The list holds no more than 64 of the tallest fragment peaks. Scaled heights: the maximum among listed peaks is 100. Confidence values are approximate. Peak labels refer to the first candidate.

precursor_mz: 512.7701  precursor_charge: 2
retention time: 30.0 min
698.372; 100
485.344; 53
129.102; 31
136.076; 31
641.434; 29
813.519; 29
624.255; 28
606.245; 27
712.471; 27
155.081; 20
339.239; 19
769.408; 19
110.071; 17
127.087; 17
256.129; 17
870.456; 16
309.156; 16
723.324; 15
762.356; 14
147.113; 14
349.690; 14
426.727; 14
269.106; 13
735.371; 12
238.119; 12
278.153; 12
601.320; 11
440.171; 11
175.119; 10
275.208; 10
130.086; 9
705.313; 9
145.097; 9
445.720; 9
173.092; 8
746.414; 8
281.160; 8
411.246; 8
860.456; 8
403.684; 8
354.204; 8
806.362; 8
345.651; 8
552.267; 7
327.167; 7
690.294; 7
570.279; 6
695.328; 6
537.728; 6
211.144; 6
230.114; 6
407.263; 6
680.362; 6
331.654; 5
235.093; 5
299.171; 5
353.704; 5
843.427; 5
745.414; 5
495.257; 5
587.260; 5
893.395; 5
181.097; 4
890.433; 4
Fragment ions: y1 +K (147.113) | y5 (601.320) | y6 +P (698.372) | y6^2+ (349.690) | y7 +A (769.408) | y8 +T (870.456) | b2 +GP (155.081) | b3 +T (256.129) | b4 +A (327.167) | y1-H2O (129.102) | y1-NH3 (130.086) | y6-H2O (680.362) | y8-H2O^2+ (426.727) | b3-H2O (238.119) | b4-H2O (309.156) | a2 (127.087) | a4 (299.171) | int. PPELD (552.267)
Best candidate: GPTAPPELDK
Chance of being right: 99%
Elemental formula: C45H73N11O16
Calculated monoisotopic mass: 1023.5237 Da
Matched intensity: 38%
Cleavages seen: 5 of 9
From protein: Protein sprouty homolog 4 (Spry4, Q9WTP2)
Residues: 146-155
Organism: Mus musculus
Likely interfering peptide: MHGGGPSVTAGVPLKK (3+, m/z 512.62): b2 (269.106) | y2 (275.208) | b5 (440.171) | y4 (485.344) | b7 (624.255) | y6 (641.434) | y7 (712.471) | b8 (723.324) | y8 (813.519)

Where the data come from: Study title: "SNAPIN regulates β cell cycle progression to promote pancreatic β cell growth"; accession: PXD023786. The sample under study is from Mus musculus. Digestion was done with trypsin. Run on Orbitrap Fusion Lumos, fragmented with HCD.